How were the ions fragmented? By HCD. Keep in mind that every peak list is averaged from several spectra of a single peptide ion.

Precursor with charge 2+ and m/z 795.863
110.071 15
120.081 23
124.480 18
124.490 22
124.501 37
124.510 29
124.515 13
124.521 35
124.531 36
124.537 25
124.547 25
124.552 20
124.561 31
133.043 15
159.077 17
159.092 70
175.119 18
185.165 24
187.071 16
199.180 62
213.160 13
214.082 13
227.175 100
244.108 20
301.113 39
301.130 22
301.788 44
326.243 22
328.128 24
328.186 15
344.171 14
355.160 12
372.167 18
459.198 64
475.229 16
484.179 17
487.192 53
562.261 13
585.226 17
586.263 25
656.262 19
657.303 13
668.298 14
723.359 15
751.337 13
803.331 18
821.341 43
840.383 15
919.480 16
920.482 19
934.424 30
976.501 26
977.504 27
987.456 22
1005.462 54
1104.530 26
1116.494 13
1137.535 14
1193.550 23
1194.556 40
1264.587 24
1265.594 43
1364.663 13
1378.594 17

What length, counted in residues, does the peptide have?
Residues: 16.

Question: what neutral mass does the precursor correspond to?
The calculation (m/z − 1.00728) × 2 returns 1589.711 Da.

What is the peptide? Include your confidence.
DAGGWVALGSDSHTAF (99%)

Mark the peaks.
475.229: y4, 562.261: y5, 821.341: y8, 934.424: y9, 1005.462: y10, 1104.530: y11, 187.071: b2, 301.113: b4, 487.192: b5, 586.263: b6, 657.303: b7, 1116.494: b12, 803.331: y8-H2O, 987.456: y10-H2O, 159.077: a2, 459.198: a5, 301.130: GGW internal, 372.167: AGGW internal, 110.071: Imm-H, 120.081: Imm-F, 159.092: Imm-W